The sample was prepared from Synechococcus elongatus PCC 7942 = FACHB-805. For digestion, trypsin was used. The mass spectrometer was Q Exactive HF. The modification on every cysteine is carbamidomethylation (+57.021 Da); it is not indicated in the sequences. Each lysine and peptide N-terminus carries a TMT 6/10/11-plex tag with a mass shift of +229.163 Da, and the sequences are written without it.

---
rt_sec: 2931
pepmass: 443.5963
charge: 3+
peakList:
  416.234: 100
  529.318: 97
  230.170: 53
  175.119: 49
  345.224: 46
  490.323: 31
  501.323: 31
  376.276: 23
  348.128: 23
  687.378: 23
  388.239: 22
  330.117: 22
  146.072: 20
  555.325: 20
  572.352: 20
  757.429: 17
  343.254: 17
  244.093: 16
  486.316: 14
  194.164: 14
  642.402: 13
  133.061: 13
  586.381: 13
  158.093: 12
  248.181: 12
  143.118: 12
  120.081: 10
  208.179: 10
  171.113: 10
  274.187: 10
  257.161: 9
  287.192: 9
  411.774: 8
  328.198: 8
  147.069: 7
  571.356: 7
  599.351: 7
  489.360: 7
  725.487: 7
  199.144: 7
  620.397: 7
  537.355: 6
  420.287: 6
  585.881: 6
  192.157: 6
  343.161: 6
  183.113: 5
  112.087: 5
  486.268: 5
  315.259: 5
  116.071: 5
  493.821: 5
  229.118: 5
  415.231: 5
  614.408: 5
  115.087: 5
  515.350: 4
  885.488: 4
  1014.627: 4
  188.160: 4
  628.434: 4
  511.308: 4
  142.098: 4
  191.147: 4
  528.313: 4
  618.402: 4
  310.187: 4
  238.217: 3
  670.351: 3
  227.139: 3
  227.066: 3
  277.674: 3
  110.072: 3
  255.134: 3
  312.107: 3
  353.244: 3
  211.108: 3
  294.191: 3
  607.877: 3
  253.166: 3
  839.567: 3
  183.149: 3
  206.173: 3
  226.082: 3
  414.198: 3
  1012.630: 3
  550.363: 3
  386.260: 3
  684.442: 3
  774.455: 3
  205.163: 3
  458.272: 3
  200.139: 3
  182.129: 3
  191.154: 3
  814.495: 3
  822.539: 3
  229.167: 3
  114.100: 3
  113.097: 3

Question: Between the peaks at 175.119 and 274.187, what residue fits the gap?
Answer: Taking the difference yields 99.068, in agreement with valine (V), residue mass 99.068.

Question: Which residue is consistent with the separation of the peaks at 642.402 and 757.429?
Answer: Subtraction gives 115.027, which matches the residue mass of aspartate (D) (115.027).

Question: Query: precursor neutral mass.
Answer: Evaluating 3 × (m/z − 1.00728) gives 1327.767 Da.

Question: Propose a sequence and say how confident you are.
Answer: GELIDQVAVR
Assignment confidence: 0.99

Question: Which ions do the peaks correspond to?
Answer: 112.087: imm(R-NH3) | 143.118: internal VA-CO | 158.093: y1-NH3 | 171.113: internal VA | 175.119: y1 | 229.118: internal ID | 230.170: cleaved tag | 244.093: internal DQ | 257.161: y2-NH3 | 274.187: y2 | 287.192: b1 | 328.198: y3-NH3 | 343.161: internal DQV | 345.224: y3 | 388.239: a2 | 414.198: internal DQVA | 416.234: b2 | 501.323: a3 | 511.308: b3-H2O | 529.318: b3 | 555.325: y5-NH3 | 572.352: y5 | 614.408: a4 | 642.402: b4 | 670.351: y6-NH3 | 687.378: y6 | 757.429: b5 | 885.488: b6

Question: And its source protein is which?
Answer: Bacterial nucleoid protein Hbs (Synpcc7942_2248, Q31KZ1), residues 4 to 13.

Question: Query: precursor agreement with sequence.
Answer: Expected m/z 443.5960; deviation +0.6 ppm.